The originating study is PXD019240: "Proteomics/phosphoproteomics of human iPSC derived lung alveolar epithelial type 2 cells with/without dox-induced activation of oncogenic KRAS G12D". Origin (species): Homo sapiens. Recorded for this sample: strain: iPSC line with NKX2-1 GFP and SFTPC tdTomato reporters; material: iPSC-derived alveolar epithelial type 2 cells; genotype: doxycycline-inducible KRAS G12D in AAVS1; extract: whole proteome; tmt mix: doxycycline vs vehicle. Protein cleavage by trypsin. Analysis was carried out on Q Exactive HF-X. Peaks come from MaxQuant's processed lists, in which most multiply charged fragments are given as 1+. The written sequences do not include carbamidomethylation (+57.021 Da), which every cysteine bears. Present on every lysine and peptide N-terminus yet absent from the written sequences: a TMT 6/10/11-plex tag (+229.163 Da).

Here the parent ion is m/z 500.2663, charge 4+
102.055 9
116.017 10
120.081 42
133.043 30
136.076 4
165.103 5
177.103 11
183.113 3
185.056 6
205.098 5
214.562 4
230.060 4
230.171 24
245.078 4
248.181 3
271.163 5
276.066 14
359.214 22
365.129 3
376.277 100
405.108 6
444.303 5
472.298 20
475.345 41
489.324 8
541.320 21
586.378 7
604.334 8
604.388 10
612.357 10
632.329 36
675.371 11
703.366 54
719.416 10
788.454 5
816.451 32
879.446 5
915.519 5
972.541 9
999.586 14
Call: EICALVGFCDEVK 0.99
Modifications: only the fixed ones
Elemental formula: C82[13C]8H146N18[15N]2O26S2
Calculated mass: 1997.0368 Da
Error: -0.3 ppm
Intensity explained: 85%
Bonds covered: 12 of 12
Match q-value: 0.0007
From protein: Prosaposin (PSAP, P07602)
Observed mass: 1997.036 Da
Annotated peaks: imm E 102.055; imm F 120.081; imm C(cam) 133.043; GF-CO internal 177.103; GF internal 205.098; cleaved tag 230.171; DE internal 245.078; CD internal 276.066; b1 359.214; GFC internal 365.129; y1 376.277; CDE internal 405.108; a2 444.303; b2 472.298; y2 475.345; y3-H2O 586.378; a3 604.334; y3 604.388; b3 632.329; a4 675.371; b4 703.366; y4 719.416; a5 788.454; b5 816.451; y5 879.446; b6 915.519; b7 972.541